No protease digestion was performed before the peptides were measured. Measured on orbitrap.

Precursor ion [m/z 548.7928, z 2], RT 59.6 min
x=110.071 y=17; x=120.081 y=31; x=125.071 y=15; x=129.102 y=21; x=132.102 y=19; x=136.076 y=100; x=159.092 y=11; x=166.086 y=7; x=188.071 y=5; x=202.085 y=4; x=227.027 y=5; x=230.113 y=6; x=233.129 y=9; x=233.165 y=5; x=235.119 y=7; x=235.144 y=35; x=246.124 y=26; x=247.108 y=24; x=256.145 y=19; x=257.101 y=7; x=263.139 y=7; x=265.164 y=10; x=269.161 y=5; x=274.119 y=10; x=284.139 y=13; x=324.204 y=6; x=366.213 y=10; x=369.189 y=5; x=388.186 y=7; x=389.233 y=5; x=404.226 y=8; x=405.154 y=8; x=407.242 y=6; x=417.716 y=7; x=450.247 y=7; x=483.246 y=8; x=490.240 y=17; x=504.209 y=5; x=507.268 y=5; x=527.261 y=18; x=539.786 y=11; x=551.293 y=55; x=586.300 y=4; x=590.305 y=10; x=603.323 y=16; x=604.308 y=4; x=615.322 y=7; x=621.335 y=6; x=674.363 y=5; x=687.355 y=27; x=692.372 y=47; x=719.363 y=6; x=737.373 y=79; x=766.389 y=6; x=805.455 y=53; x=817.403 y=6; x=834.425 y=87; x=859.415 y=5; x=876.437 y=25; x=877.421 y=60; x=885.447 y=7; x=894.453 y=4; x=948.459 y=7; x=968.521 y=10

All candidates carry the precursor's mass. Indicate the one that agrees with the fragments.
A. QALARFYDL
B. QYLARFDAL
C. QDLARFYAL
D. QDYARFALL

B, sequence QYLARFDAL.

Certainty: very strong
Interpreted peaks: 136.076: Y immonium, 877.421: b7-NH3, 805.455: y7, 692.372: y6, 120.081: F immonium, 876.437: b7-H2O, 132.102: y1, 490.240: int(ARFD), 603.323: y5-H2O, 539.786: p-H2O 2+, 968.521: y8, 274.119: b2-H2O, 483.246: b8 2+, 615.322: b5-NH3, 388.186: b3-NH3, 948.459: b8-NH3, 621.335: y5, 674.363: y6-H2O, 604.308: y5-NH3, 894.453: b7